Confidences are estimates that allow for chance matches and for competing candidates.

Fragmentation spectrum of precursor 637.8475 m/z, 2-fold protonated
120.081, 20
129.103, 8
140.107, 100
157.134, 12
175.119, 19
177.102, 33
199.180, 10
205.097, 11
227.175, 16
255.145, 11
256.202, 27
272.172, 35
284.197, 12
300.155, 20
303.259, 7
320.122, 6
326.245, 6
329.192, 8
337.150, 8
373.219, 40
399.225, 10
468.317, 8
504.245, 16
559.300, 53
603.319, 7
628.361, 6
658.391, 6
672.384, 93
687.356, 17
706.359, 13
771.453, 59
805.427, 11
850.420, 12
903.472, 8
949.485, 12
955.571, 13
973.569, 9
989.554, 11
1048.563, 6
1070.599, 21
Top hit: GFDK(prop)VLWTPR
Posterior probability: 0.90
Modifications: propionylation on K4
Precursor mass error: -1.1 ppm
Explained intensity: 63%
Cleavages seen: 8 of 9
Residues the ladder does not order: G1-F2
Matched peaks: F immonium 120.08 | y1 175.12 | a2 177.10 | b2 205.10 | y2-NH3 255.15 | int(K(prop)V-CO) 256.20 | y2 272.17 | int(K(prop)V) 284.20 | int(DK(prop)) 300.16 | b3 320.12 | y3 373.22 | int(DK(prop)V) 399.23 | b4 504.25 | y4 559.30 | b5 603.32 | y5 672.38 | y6 771.45 | y7 955.57 | y8 1070.60

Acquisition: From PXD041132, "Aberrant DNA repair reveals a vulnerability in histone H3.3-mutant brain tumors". The sample was taken from Homo sapiens. Conditions of this sample: strain: U2OS; material: cells (histone gel bands from total extract). Protein cleavage by trypsin. The fragmentation method was HCD, and the measurements were made on Q Exactive HF.